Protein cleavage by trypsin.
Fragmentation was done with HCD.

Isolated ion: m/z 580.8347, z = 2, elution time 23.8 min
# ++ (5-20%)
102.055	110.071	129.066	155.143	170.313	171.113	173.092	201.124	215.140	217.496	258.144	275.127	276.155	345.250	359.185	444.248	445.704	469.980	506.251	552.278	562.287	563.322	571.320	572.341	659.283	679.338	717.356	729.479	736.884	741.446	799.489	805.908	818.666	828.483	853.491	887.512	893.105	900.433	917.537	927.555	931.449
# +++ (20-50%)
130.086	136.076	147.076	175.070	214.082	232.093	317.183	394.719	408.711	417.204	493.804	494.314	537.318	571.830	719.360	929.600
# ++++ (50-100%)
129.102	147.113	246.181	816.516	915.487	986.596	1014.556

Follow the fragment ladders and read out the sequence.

The precursor is at m/z 580.8347, its charge is 2+, and its neutral mass is 1159.655 Da.

Start at 19.018 (water plus a proton) and follow the y series from the C-terminus:
y1 147.113: +128.095 = K
y2 246.181: +99.068 = V
y3 345.250: +99.069 = V
y? 986.596: +641.346 = residues left unassigned
Beyond the last y ion, up to the whole peptide (MH+): 174.07 = a gap consistent with S + S

Here is the b series, read from the N-terminus and starting from a proton (1.007):
b2 175.070: +174.063 = a gap consistent with S + S
b3 232.093: +57.023 = G
b? 717.356: +485.263 = residues left unassigned
b? 915.487: +198.131 = a gap consistent with V + V
b? 1014.556: +99.069 = V
From the last b ion to the whole peptide (MH+ - H2O): 128.10 = K

Given the precursor mass, the b ion at 717.356 and the y ion at 345.250 break bonds that are 99.06 apart: V

Combined: <gap 174.063>G<gap 485.263>VVVK. These steps give only the mass of each gap.

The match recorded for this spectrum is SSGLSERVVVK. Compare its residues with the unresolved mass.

SS weighs 174.064, for the gap of 174.063.
LSER weighs 485.260, for the gap of 485.263.
Peptide mass: 1159.656 Da (calculated).

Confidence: 99%
Assignments: 147.113 is y1 +K; 246.181 is y2 +V; 345.250 is y3 +V; 986.596 is y9; 493.804 is y9^2; 537.318 is y10^2 +S; 175.070 is b2 +SS; 232.093 is b3 +G; 717.356 is b7; 359.185 is b7^2; 408.711 is b8^2 +V; 915.487 is b9 +V; 1014.556 is b10 +V; 129.102 is y1-18; 130.086 is y1-17; 214.082 is b3-18; 147.076 is a2; 571.830 is precursor-18^2; 171.113 is int(GL); 201.124 is int(LS); 258.144 is int(SGL); 102.055 is Imm-E